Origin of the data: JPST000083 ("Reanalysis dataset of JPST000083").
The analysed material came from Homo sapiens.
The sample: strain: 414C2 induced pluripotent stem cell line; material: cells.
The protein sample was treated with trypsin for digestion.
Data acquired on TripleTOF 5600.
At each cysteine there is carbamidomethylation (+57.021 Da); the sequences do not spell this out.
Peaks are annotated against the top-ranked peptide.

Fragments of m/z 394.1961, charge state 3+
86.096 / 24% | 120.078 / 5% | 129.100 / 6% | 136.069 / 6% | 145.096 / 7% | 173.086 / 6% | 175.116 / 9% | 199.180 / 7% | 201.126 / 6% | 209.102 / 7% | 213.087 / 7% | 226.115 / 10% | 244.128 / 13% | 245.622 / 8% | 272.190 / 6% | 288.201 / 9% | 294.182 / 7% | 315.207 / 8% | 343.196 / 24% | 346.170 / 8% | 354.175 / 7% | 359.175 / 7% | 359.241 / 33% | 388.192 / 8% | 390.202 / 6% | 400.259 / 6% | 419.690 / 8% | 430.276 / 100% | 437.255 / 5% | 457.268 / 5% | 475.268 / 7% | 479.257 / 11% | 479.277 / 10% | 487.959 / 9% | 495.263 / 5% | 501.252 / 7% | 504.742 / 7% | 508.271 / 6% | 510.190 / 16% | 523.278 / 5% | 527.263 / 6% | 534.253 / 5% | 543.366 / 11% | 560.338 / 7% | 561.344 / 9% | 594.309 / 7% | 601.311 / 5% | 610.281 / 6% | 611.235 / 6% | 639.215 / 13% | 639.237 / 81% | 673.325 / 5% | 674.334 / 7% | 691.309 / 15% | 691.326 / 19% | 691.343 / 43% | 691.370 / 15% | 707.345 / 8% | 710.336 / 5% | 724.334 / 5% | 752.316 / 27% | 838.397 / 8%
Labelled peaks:
120.078 → F immonium
145.096 → a2
226.115 → b3-H2O
244.128 → b3
294.182 → y2
343.196 → b4
346.170 → y6^2
388.192 → precursor-H2O^3
419.690 → y7^2
479.257 → y4
504.742 → y9^2
673.325 → y6-H2O
691.343 → y6
Candidate: ATAVM(ox)PDGQFK
Probability: 90%
Modified residues: oxidation on M5 | Calculated monoisotopic mass: 1179.5594 Da | Explained intensity: 21% | Taxon: Homo sapiens | Stretches of unproven order: A1-T2, P6-D7, G8-Q9, F10-K11